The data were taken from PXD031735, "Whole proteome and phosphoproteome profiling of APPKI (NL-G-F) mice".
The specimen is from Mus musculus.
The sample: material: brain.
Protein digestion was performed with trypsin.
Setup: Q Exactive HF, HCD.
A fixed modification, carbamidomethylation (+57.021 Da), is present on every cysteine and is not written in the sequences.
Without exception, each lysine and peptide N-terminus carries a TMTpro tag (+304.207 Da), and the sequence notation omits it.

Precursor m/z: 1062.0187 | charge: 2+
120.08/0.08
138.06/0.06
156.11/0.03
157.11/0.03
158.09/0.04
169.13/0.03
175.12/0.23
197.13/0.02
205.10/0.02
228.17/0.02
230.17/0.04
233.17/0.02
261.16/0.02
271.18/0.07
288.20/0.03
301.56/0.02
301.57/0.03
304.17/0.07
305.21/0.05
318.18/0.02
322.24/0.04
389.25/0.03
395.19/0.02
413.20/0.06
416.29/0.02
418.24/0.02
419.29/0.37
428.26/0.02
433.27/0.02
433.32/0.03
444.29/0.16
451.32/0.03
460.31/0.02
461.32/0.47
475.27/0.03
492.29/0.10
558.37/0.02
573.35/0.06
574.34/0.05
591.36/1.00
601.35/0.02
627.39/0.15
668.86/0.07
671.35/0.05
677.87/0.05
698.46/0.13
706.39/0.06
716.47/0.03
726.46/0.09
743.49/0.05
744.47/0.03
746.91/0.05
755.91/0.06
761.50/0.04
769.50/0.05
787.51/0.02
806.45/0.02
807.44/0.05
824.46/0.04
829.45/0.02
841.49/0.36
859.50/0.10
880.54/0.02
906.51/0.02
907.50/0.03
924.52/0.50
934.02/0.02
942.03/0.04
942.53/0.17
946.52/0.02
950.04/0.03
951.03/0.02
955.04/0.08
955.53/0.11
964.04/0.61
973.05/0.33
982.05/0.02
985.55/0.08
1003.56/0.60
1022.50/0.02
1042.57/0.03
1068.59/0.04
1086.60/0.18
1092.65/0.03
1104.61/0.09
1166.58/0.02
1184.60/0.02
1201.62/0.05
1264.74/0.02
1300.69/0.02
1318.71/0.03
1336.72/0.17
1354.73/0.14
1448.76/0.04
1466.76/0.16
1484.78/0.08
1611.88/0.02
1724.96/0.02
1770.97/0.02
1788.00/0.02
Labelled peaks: y1 +R at 175.12; y2 +L at 288.20; y4 +GF at 492.29; y5 +V at 591.36; y6 +D at 706.39; y7 +T at 807.44; y8 +V at 906.51; y9 +P at 1003.56; b1 +R at 461.32; b2 +P at 558.37; y1-H2O at 157.11; y1-NH3 at 158.09; y2-NH3 at 271.18; y3-NH3 at 418.24; y4-NH3 at 475.27; y5-NH3 at 574.34; y9-H2O at 985.55; y10-H3PO4 at 1086.60; y11-H3PO4 at 1201.62; y12-H3PO4 at 1300.69; b3-H3PO4 at 627.39; b4-H3PO4 at 726.46; b5-H3PO4 at 841.49; b6-H3PO4 at 1022.50; a1 at 433.32; PV-CO internal at 169.13; PV internal at 197.13; GF internal at 205.10; FL-CO internal at 233.17; FL internal at 261.16; VGF internal at 304.17; GFL internal at 318.18; PVTD internal at 413.20; imm(F) at 120.08; intact tag at 305.21
Leading candidate: RPS(+79.97)VDT(+79.97)PVTDVGFLR 99%
Modifications: phosphorylation on S3 and phosphorylation on T6 | Theoretical neutral mass: 2122.0186 Da | Bond coverage: 10 of 14 | Organism: Mus musculus | Residues the ladder does not order: S3-T6, G12-F13